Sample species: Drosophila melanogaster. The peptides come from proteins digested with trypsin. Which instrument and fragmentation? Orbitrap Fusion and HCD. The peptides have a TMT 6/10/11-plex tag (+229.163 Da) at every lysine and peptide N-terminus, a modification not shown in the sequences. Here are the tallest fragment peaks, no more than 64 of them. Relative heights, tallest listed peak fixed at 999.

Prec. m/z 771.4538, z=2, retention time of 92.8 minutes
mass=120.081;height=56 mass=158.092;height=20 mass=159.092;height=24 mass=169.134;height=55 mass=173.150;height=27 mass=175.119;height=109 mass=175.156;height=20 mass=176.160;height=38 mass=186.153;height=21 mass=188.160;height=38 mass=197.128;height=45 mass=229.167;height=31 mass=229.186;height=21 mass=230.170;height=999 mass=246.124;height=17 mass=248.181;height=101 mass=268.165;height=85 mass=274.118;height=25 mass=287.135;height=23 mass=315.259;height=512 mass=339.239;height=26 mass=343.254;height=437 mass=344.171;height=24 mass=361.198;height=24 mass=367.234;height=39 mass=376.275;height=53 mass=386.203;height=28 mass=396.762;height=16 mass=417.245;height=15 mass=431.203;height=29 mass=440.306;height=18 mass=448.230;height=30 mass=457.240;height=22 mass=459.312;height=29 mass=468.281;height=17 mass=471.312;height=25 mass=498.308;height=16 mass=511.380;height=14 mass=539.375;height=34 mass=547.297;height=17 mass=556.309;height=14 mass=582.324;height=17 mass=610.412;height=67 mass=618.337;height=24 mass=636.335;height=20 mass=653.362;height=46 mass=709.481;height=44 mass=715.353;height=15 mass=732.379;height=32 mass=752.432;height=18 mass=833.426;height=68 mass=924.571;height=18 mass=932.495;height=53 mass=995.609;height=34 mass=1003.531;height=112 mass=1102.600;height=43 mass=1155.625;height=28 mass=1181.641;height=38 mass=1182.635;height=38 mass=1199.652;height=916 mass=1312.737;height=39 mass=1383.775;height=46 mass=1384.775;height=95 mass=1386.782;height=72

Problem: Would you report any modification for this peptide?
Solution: The answer is no.

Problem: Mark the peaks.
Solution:
y1 +R 175.119
y2 +W 361.198
y3 +S 448.230
y4 +V 547.297
y5 +A 618.337
y6 +N 732.379
y7 +T 833.426
y8 +V 932.495
y9 +A 1003.531
y10 +V 1102.600
y11 +P 1199.652
b1 +I 343.254
b2 +P 440.306
b3 +V 539.375
b4 +A 610.412
b5 +V 709.481
b7 +TN 924.571
b8 +A 995.609
y1-NH3 158.092
y2-NH3 344.171
y3-NH3 431.203
y6-NH3 715.353
y11-H2O 1181.641
y11-NH3 1182.635
a1 315.259
a3 511.380
int(PV-CO) 169.134
int(PV) 197.128
int(SW-CO) 246.124
int(PVA) 268.165
int(SW) 274.118
int(TNA) 287.135
int(PVAV) 367.234
int(AVTN) 386.203
int(PVAVT) 468.281
int(PVAVTN) 582.324
W immonium 159.092
cleaved tag 230.170

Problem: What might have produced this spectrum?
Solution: IPVAVTNAVSWR
Chance of being right: 0.99

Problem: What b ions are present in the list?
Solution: b1, b2, b3, b4, b5, b7 and b8.

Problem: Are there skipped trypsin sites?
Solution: No, none.

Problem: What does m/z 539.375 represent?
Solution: The peak at m/z 539.375 is assigned to b3, which represents the first 3 residues (IPV), charge 1+.